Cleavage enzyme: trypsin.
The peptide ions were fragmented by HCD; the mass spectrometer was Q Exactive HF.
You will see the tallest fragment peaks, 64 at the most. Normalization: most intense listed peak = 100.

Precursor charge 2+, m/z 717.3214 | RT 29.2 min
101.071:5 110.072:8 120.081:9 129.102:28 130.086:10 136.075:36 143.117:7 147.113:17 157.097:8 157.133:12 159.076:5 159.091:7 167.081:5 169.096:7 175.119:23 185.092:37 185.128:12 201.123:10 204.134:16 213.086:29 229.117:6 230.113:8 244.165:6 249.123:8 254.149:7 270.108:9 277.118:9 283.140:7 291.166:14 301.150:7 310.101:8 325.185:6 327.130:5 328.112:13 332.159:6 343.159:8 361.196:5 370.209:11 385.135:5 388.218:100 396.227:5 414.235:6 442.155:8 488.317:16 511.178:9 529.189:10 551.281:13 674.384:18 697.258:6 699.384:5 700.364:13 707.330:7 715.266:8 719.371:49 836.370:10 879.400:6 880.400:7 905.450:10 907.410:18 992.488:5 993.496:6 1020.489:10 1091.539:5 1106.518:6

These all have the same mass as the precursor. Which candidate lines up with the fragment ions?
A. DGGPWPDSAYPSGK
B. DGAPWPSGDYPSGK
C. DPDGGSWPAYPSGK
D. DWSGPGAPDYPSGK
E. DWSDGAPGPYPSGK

DPDGGSWPAYPSGK, labeled C. The b and y ion matches total 6 for A, 6 for B, 15 for C, 5 for D and 5 for E.

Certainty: 0.99
Ion assignments: y1 = 147.11, y2 = 204.13, y3 = 291.17, y4 = 388.22, y5 = 551.28, y7 = 719.37, y8 = 905.45, y9 = 992.49, y11 = 1106.52, b2 = 213.09, b3 = 328.11, b4 = 385.14, b5 = 442.16, b6 = 529.19, b7 = 715.27, y1-H2O = 129.10, y1-NH3 = 130.09, y4-H2O = 370.21, b3-H2O = 310.10, b6-H2O = 511.18, b7-H2O = 697.26, a2 = 185.09, int(PA) = 169.10, int(PDG) = 270.11, int(PDGG) = 327.13, int(PAY) = 332.16, imm Y = 136.08, imm W = 159.09, y9 13C = 993.50